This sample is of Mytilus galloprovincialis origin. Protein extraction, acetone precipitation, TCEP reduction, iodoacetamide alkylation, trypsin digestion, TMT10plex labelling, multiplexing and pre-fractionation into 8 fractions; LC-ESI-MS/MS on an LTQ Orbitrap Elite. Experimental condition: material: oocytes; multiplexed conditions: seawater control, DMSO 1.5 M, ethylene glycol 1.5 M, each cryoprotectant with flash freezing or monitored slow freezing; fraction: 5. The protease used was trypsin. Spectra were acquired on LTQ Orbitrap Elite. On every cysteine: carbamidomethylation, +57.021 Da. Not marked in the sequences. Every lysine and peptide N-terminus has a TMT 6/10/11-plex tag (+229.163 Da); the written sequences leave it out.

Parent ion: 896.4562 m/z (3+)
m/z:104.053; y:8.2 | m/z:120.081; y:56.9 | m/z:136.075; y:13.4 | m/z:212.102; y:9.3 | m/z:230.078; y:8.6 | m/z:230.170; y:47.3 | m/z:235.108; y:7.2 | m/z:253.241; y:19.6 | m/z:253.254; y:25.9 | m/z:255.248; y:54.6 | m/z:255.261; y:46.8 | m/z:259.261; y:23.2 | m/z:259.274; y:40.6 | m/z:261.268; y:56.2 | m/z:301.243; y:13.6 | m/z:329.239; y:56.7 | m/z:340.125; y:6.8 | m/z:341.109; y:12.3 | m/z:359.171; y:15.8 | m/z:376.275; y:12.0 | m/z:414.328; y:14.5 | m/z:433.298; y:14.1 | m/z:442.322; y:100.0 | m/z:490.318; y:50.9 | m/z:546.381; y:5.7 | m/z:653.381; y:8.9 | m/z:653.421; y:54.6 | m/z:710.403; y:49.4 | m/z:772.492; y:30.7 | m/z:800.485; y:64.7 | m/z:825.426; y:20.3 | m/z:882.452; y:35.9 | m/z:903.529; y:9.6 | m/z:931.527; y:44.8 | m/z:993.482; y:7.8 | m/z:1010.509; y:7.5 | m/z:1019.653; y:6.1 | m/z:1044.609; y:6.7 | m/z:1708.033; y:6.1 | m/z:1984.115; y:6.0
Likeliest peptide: VIPNFMIQGGDFEQGN[Deamidated]GYGGK (confidence 0.99)
Formula: C115[13C]8H185N27[15N]2O36S | Calculated mass: 2686.3467 Da | Precursor mass error: +0.0 ppm | Intensity explained: 71% | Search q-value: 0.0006 | From protein: Peptidyl-prolyl cis-trans isomerase (MGAL_10B049329, A0A8B6FRF5) | Species: Mytilus galloprovincialis | Precursor neutral mass: 2686.347 Da
What each peak is: 376.28 is y1 | 433.30 is y2 | 490.32 is y3 | 653.38 is y4 | 710.40 is y5 | 825.43 is y6 | 882.45 is y7 | 1010.51 is y8 | 329.24 is b1 | 442.32 is b2 | 653.42 is b4 | 800.49 is b5 | 931.53 is b6 | 1044.61 is b7 | 993.48 is y8-NH3 | 301.24 is a1 | 414.33 is a2 | 772.49 is a5 | 903.53 is a6 | 212.10 is internal-PN | 230.08 is internal-GGD | 359.17 is internal-PNF | 104.05 is imm M | 120.08 is imm F | 136.08 is imm Y | 230.17 is whole tag